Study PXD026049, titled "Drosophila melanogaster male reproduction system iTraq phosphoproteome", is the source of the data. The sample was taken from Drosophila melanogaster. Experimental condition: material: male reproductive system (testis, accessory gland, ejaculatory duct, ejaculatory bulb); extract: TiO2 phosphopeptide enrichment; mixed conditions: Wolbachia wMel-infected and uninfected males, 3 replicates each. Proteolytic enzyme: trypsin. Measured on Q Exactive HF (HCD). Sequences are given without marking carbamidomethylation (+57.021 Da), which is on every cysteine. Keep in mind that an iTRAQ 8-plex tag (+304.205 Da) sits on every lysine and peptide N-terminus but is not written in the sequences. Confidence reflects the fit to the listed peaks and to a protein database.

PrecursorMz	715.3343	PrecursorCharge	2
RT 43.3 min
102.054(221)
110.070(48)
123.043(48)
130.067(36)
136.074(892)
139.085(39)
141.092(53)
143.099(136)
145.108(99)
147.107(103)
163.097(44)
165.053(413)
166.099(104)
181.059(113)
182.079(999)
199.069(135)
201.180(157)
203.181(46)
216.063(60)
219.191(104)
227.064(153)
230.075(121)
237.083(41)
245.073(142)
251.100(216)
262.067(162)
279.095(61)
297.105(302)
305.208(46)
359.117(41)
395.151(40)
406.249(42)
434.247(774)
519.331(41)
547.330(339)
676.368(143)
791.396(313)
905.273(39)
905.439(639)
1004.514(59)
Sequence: EIEDNVEDY (confidence 99%)
Mods: only the fixed ones
Molecular formula: C54[13C]7H92N13[15N]O25
Monoisotopic mass: 1428.6563 Da
Mass error: -1.6 ppm
Matched intensity: 70%
Protein match: H(+)-transporting two-sector ATPase (Vha68-3, Q9VK47)
Position in protein: 735-743
Observed mass: 1428.654 Da
Order not fixed by the main ion series: none
Annotated peaks: 182.079 y1 +Y | 297.105 y2 +D | 434.247 b1 +E | 547.330 b2 +I | 676.368 b3 +E | 791.396 b4 +D | 905.439 b5 +N | 1004.514 b6 +V | 279.095 y2-H2O | 406.249 a1 | 519.331 a2 | 227.064 ED-H2O internal | 230.075 DN internal | 245.073 ED internal | 359.117 EDN internal | 102.054 imm E | 136.074 imm Y | 305.208 intact tag